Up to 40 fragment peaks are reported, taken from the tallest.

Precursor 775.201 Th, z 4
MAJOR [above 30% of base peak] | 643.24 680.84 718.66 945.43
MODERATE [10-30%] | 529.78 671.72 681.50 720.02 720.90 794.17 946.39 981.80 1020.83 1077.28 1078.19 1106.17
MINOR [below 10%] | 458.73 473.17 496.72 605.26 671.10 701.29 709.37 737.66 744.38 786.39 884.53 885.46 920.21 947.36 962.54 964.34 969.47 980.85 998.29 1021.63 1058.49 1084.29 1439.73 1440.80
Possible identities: {"[TMT6plex]-AK[TMT6plex]EEITK[TMT6plex]VPENLLPFAVQC[Nethylmaleimide]R": "strong"}
Modified residues: a TMT 6/10/11-plex tag on the N-terminus, a TMT 6/10/11-plex tag on K2, a TMT 6/10/11-plex tag on K7 and N-ethylmaleimide on C19 | Elemental formula: C132[13C]12H236N31[15N]3O38S | Calculated monoisotopic mass: 3096.7614 Da | Matched intensity: 65% | Bond coverage: 8 of 19 | Species: Mus musculus | Precursor neutral mass: 3096.775 Da
Fragment matches: 701.29 (y5+); 945.43 (y7+); 473.17 (y7++); 1058.49 (y8+); 529.78 (y8++); 458.73 (b4++); 744.38 (b7++); 794.17 (b8++); 605.26 (b10+++); 964.34 (b11++); 1020.83 (b12++); 680.84 (b12+++); 1077.28 (b13++); 718.66 (b13+++); 643.24 (y10++ or b11+++); 946.39 (y7+ 13C)

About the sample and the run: The biological material was derived from Mus musculus. Protein digestion was performed with trypsin. Spectra were recorded on LTQ Orbitrap Velos using CID fragmentation. Fragment tolerance: 0.5 m/z.